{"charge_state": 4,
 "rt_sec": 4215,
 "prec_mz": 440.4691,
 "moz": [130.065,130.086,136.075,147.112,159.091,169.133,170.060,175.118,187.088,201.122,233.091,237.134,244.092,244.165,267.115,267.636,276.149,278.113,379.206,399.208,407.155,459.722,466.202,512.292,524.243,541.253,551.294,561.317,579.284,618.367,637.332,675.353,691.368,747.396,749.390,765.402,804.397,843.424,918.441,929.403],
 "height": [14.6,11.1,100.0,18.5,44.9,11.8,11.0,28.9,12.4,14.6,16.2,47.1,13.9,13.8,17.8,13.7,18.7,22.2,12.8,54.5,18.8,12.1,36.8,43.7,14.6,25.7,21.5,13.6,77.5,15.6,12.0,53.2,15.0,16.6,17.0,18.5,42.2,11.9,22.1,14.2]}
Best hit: VHNN[+0.9840]IVYNEYISHR, 65%; else VHN[+0.9840]NIVYNEYISHR, 30%
Fragment matches for the leading candidate: 136.075 = Y immonium, 175.118 = y(1), 201.122 = internal IS, 237.134 = b(2), 244.092 = internal NE, 278.113 = internal YN, 399.208 = y(3), 407.155 = internal YNE, 459.722 = y(7)++, 466.202 = b(4), 512.292 = y(4), 541.253 = y(8)++, 551.294 = a(5), 579.284 = b(5), 675.353 = y(5), 804.397 = y(6), 918.441 = y(7)

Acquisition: The specimen is from Homo sapiens. The sample: strain: K562; treatment: none (nuclear proteome); extract: nuclear extract, FASP digest; method: label-free, SAX fractionation; fraction: SAX pH 6. The peptides result from digestion with trypsin. Fragment ions were generated by HCD.